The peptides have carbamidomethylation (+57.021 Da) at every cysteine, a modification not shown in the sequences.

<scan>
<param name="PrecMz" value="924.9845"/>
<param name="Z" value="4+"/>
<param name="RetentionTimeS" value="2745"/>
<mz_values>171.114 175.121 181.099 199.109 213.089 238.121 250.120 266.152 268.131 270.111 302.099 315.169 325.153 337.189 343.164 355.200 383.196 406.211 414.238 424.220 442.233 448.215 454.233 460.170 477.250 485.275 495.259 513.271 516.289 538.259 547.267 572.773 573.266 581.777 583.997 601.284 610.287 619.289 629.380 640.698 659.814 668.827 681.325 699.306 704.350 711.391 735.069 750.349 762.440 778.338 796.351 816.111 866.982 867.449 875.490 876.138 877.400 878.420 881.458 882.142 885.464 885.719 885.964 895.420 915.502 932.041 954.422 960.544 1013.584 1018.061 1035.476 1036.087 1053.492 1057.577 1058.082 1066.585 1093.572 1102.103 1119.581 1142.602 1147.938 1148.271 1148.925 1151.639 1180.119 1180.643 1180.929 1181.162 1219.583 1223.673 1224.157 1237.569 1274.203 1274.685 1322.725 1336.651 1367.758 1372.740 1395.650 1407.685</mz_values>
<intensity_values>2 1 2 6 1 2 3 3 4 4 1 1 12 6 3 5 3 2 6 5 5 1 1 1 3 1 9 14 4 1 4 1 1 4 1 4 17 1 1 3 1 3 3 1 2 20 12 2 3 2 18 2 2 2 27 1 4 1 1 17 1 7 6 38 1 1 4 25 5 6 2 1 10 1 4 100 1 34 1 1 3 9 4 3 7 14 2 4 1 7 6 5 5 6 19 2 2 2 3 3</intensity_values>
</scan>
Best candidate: ASPPAASADADVPTSGVAPDGIPERPKEPSSLLGGVQR, probability 99%
Calculated monoisotopic mass: 3695.8755 Da | Precursor mass error: +9.0 ppm | Share of listed intensity explained: 66% | Bonds covered: 21 of 37 | Taxon: Homo sapiens | Residues the ladder does not order: A1-S2, P4-A5, S7-D11, S15-G16, P23-E24, P26-E28, P29-L32, G34-Q37
Annotated peaks:
| m/z | ion |
|---|---|
| 1066.59 | y20^2+ |
| 1102.10 | y21^2+ |
| 875.49 | y16^2+ |
| 960.54 | y18^2+ |
| 711.39 | y20^3+ |
| 1322.73 | y26^2+ |
| 882.14 | y26^3+ |
| 513.27 | int PTSGVA |
| 735.07 | y21^3+ |
| 1053.49 | b12 |
| 495.26 | b6 |
| 1148.27 | y35^3+ isotope |
| 1223.67 | y24^2+ |
| 1018.06 | y19^2+ |
| 199.11 | int PT |
| 337.19 | int PPAA |
| 424.22 | b5 |
| 1013.58 | y10 |
| 1274.20 | y25^2+ |
| 442.23 | int KEPS |
| 355.20 | int PKE |
| 954.42 | b11 |
| 516.29 | y5 |
| 1058.08 | y20-NH3^2+ |
| 270.11 | int PDG |
| 477.25 | b6-H2O |
| 266.15 | int PPA |
| 383.20 | int ADVP |
| 640.70 | y18^3+ |
| 1151.64 | y22^2+ |
| 762.44 | y14^2+ |
| 1147.94 | y35^3+ |
| 1395.65 | b16 |
| 343.16 | int PTSG |
| 866.98 | y16-NH3^2+ |
| 171.11 | int VA |
| 181.10 | int PT-H2O |
| 750.35 | b9-H2O |
| 816.11 | y24^3+ |
| 238.12 | b3-H2O |
| 406.21 | b5-H2O |
| 1035.48 | b12-H2O |
| 1367.76 | y13 |
| 629.38 | y6 |
| 584.00 | y16^3+ |
| 885.46 | y36^4+ |
| 1057.58 | y20-H2O^2+ |
| 932.04 | y17^2+ |
| 302.10 | int DAD |
| 213.09 | int PD |
| 315.17 | int SGVA |
| 175.12 | y1 |

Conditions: Taxon: Homo sapiens. The fragments were produced by HCD.